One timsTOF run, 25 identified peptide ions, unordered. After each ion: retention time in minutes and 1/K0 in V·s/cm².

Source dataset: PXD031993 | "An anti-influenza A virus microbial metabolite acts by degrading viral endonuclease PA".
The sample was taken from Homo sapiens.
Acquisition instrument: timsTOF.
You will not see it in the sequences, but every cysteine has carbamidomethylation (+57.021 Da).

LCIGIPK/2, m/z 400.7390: 42.3 min, 1/K0 0.773
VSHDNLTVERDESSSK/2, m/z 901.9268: 8.5 min, 1/K0 1.100
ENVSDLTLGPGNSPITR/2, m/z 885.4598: 50.2 min, 1/K0 1.097
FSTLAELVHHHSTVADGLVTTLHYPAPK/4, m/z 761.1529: 62.1 min, 1/K0 1.034
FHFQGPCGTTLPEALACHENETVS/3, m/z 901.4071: 58.7 min, 1/K0 0.988
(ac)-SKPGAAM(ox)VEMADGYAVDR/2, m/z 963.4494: 43.0 min, 1/K0 1.138
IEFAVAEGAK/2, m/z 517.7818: 36.5 min, 1/K0 0.856
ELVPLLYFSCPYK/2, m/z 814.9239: 83.3 min, 1/K0 1.060
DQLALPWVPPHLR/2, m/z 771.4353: 72.2 min, 1/K0 1.054
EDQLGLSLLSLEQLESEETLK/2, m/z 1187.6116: 86.5 min, 1/K0 1.309
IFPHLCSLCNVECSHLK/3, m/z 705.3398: 47.1 min, 1/K0 0.942
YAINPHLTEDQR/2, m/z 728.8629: 26.5 min, 1/K0 1.014
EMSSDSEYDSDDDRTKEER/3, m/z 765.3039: 8.2 min, 1/K0 0.991
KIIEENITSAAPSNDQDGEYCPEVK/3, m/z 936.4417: 38.2 min, 1/K0 1.014
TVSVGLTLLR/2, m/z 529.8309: 60.0 min, 1/K0 0.889
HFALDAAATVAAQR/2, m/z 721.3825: 39.6 min, 1/K0 1.043
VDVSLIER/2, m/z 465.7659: 38.8 min, 1/K0 0.815
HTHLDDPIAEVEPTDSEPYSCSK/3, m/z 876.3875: 39.8 min, 1/K0 0.980
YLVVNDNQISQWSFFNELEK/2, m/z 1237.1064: 84.6 min, 1/K0 1.314
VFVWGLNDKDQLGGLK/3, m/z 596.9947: 63.4 min, 1/K0 0.834
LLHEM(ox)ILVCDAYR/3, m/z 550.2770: 43.2 min, 1/K0 0.822
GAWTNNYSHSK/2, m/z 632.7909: 10.6 min, 1/K0 0.962
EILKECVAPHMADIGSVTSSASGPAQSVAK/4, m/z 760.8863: 47.9 min, 1/K0 1.065
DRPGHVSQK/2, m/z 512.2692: 3.0 min, 1/K0 0.832
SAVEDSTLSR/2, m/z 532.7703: 12.8 min, 1/K0 0.861